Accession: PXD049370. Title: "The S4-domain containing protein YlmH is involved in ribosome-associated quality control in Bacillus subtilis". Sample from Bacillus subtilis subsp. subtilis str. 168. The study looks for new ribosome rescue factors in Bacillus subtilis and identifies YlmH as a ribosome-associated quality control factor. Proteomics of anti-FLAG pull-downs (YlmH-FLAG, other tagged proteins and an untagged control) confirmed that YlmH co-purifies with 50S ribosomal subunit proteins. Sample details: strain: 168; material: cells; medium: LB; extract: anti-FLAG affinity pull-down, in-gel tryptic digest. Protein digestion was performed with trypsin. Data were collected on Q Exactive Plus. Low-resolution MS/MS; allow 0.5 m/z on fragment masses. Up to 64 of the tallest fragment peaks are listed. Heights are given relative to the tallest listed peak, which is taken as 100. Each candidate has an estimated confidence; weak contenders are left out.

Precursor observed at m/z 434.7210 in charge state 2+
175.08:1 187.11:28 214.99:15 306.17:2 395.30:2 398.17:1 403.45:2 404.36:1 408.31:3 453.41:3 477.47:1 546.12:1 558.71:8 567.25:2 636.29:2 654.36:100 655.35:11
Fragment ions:
175.08 → y1
306.17 → y2
453.41 → y3
567.25 → y4
654.36 → y5
214.99 → b2
636.29 → y5-H2O
398.17 → b4-H2O
187.11 → a2
655.35 → y5 iso1
Proposed peptide: TISNFMR (confidence 0.99)
PTMs: none
Formula: C37H61N11O11S
Precursor error: +0.2 ppm
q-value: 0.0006
Protein's organism: Bacillus subtilis
Precursor neutral mass: 867.427 Da